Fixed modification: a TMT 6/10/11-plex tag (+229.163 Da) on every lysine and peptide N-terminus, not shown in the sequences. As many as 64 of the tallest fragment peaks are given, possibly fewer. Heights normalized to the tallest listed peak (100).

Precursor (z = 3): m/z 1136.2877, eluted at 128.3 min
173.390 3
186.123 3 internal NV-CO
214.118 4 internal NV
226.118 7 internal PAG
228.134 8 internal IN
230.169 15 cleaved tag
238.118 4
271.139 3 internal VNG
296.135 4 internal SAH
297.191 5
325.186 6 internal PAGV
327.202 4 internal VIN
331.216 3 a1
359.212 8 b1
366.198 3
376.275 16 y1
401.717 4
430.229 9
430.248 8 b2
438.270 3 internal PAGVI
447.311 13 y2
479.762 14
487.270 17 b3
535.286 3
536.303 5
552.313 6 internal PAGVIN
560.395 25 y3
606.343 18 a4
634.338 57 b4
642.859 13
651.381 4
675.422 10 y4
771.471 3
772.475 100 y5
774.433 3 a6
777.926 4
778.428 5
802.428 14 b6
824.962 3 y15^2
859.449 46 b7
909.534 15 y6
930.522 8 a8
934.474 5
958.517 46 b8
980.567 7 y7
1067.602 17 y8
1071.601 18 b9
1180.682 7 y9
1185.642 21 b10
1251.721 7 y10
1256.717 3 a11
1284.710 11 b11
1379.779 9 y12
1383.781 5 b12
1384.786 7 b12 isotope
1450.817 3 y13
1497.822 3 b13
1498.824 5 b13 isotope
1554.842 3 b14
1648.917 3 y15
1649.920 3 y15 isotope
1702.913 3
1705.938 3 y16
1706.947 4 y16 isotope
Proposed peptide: EAGFPAGVINVVNGFGPTAGAAISAHPDIAK
Chance of being right: 99%
Elemental formula: C149[13C]8H246N38[15N]2O44
Error: -1.1 ppm
Matched intensity: 88%
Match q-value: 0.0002
Measured neutral mass: 3405.841 Da

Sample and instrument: Origin (species): Drosophila melanogaster. Recorded for this sample: run type: fraction series; strain: w1118; material: thorax (skeletal muscle), male; mixed conditions: age 1 week and 8 weeks; fraction: 2. The digest was prepared with trypsin. Instrument: Orbitrap Fusion (fragmentation by HCD).